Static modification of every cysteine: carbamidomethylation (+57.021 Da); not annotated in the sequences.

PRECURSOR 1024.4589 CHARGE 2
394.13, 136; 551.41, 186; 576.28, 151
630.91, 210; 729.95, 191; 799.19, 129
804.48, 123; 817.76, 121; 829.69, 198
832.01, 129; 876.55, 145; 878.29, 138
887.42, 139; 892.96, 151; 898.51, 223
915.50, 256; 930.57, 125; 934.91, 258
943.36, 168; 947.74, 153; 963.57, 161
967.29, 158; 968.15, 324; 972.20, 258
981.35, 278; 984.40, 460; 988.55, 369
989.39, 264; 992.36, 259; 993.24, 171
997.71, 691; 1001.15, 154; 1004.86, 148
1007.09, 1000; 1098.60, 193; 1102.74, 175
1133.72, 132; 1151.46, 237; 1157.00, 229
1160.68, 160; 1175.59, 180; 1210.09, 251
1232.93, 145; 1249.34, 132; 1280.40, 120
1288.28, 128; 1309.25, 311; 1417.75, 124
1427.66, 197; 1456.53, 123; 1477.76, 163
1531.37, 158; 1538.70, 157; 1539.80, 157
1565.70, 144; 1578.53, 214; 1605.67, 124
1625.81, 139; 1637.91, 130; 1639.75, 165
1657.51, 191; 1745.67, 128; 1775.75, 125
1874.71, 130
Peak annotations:
* 551.41 = y4+
* 898.51 = y7+
* 1098.60 = y9+
* 1625.81 = b14+
Peptide call: NPSLVYEM(+15.99)AEEM(+15.99)AQTFR (90%)
PTMs: oxidation on M8 and oxidation on M12; Chemical formula: C87H134N22O31S2; Calculated monoisotopic mass: 2046.9027 Da; Precursor mass error: +0.3 ppm; Explained intensity: 6%; Bonds covered: 4 of 16; Stretches of unproven order: N1-M8, A9-E10, E11-A13, T15-R17

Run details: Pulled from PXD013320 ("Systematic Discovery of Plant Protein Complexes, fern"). Sample species: Ceratopteris richardii. Sample details: run type: fraction series; material: frond extract; extract: native extract, size exclusion chromatography. Peptides were generated by digestion with trypsin. Spectrometer: Orbitrap Fusion. Expect fragment mass errors of up to 0.5 m/z.